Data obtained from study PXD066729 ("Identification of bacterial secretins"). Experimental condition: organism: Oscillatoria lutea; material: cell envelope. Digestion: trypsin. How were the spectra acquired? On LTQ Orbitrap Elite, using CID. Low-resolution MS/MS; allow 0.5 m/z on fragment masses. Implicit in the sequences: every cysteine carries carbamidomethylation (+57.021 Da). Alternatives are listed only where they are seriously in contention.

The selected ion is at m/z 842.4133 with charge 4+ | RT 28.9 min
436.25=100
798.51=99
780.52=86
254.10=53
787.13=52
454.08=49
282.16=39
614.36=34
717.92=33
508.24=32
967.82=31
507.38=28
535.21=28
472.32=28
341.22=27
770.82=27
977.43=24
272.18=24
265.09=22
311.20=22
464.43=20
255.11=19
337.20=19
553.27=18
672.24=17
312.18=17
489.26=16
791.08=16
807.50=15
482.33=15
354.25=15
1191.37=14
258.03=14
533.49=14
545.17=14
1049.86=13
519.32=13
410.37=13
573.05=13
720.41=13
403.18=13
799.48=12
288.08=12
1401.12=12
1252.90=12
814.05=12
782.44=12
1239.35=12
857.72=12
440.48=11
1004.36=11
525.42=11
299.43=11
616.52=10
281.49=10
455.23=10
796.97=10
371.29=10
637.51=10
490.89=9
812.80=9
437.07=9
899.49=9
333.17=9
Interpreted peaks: no assignments
ID: no reliable match